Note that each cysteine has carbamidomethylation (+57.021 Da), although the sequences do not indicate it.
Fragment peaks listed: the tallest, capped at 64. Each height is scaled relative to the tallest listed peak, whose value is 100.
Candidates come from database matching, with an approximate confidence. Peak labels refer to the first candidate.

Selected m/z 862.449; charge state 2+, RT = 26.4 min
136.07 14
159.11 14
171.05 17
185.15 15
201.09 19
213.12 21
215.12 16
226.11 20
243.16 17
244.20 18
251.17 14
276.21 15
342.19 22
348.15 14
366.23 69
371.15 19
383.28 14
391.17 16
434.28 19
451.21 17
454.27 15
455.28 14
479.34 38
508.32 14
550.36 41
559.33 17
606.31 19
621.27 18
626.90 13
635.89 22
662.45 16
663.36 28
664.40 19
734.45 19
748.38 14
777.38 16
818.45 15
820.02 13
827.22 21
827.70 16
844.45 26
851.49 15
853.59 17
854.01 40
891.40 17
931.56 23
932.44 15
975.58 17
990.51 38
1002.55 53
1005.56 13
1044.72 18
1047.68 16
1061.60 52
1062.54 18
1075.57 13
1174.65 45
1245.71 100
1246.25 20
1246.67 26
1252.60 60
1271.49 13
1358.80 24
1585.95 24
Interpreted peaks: {"y4": 434.28, "y6": 662.45, "y7": 777.38, "y8": 891.40, "y9": 990.51, "y10": 1061.60, "y11": 1174.65, "y12": 1245.71, "y13": 1358.80, "y14^2+": 748.38, "b3": 366.23, "b4": 479.34, "b5": 550.36, "b6": 663.36, "b7": 734.45, "b3-18": 348.15, "a2 or y2-17": 201.09, "parent-18^2+": 853.59}
Best hit: IDHIAIAVNDVEESAK (firm, 99%)
Molecular formula: C74H122N20O27; Theoretical neutral mass: 1722.8788 Da; Cleavages seen: 10 of 15; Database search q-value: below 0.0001; Protein: Glyoxalase/bleomycin resistance protein/dioxygenase (Nmar_0953, A9A2D8); Organism: Nitrosopumilus maritimus; Measured neutral mass: 1722.883 Da; Order not fixed by the main ion series: I1-D2, V11-E12, E13-K16

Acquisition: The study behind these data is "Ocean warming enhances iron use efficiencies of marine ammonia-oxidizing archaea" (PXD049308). Material from Nitrosopumilus maritimus SCM1 was analysed. Sample conditions: strain: SCM1; material: whole cells; medium: trace metal clean medium with 1 mM ammonia. Protein cleavage by trypsin. Measurements were performed with Orbitrap Fusion as the instrument. MS2 resolution: low (0.5 m/z tolerance).